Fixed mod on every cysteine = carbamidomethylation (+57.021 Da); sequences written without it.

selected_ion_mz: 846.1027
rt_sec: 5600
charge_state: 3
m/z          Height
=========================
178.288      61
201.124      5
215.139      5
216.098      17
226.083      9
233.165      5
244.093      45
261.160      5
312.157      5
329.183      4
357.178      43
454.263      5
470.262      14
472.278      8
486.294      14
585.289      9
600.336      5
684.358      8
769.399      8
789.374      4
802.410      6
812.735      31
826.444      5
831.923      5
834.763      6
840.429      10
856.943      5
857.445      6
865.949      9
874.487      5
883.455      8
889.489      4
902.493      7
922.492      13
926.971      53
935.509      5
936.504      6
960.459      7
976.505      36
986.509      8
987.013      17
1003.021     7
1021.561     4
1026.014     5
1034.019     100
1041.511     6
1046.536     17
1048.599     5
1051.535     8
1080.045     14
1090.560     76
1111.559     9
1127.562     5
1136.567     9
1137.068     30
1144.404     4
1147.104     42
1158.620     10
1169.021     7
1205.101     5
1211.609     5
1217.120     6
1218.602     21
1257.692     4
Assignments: none
Best match: not identified
Measured neutral mass: 2535.286 Da

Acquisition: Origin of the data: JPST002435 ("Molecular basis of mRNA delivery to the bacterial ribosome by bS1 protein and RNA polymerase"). The sample was taken from Escherichia coli. Conditions of this sample: fraction: peptide SEC fraction 7. Proteolytic enzyme: trypsin. Spectra from Orbitrap Fusion Lumos, fragmentation method HCD.